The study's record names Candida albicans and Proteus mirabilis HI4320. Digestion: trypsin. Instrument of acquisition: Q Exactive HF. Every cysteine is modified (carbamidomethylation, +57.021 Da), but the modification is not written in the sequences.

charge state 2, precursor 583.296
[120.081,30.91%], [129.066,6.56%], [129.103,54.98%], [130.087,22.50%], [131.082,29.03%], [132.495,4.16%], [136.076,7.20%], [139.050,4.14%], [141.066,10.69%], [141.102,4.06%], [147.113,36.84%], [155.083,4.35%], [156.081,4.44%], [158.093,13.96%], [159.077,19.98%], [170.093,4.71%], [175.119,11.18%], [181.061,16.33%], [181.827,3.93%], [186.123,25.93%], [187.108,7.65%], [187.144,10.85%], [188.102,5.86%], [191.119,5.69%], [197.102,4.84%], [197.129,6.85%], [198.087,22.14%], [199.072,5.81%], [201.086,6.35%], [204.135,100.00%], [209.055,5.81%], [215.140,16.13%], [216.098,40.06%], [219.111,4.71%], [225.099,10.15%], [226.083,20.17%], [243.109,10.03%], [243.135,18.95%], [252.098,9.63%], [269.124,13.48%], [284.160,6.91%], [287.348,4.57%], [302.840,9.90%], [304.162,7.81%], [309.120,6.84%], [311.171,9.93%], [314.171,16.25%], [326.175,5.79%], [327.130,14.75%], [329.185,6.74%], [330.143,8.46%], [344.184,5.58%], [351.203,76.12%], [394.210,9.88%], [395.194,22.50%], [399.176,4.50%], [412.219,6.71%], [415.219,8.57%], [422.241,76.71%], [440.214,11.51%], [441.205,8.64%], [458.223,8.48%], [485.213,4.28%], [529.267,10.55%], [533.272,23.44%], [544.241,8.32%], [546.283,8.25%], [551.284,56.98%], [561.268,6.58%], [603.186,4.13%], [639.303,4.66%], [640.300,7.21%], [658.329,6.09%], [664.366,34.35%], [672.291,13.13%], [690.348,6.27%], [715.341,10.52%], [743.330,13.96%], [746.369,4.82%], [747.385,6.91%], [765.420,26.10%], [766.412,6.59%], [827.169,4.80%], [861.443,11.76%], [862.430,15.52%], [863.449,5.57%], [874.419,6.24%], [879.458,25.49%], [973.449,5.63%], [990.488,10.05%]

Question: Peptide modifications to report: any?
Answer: No, there is none to report.

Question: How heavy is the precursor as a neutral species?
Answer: It comes to 1164.577 Da, via (m/z − 1.00728) × 2.

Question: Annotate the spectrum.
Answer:
147.113 y1 +K
204.135 y2 +G
351.203 y3 +F
422.241 y4 +A
551.284 y5 +E
664.366 y6 +L
765.420 y7 +T
879.458 y8 +N
159.077 b2 +AS
129.103 y1-H2O
130.087 y1-NH3
186.123 y2-H2O
187.108 y2-NH3
533.272 y5-H2O
861.443 y8-H2O
862.430 y8-NH3
990.488 y9-NH3
141.066 b2-H2O
269.124 b3-H2O
131.082 a2
187.144 int(TL-CO)
188.102 int(SQ-CO)
191.119 int(AF-CO)
197.129 int(TL-H2O)
198.087 int(SQ-H2O)
201.086 int(EA)
215.140 int(TL)
216.098 int(SQ)
219.111 int(AF)
243.109 int(QN)
243.135 int(LE)
311.171 int(NTL-H2O)
314.171 int(LEA)
329.185 int(NTL)
330.143 int(SQN)
344.184 int(TLE)
415.219 int(TLEA)
458.223 int(NTLE)
120.081 imm F

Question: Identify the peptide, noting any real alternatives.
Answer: ASQNTLEAFGK, probability 0.99
Further peaks fit a co-eluting peptide: REEEQAMQAEIEER/3 at m/z 583.27, with y1 175.119, y2 304.162, b4 544.241, b5 672.291, b6 743.330, y6 746.369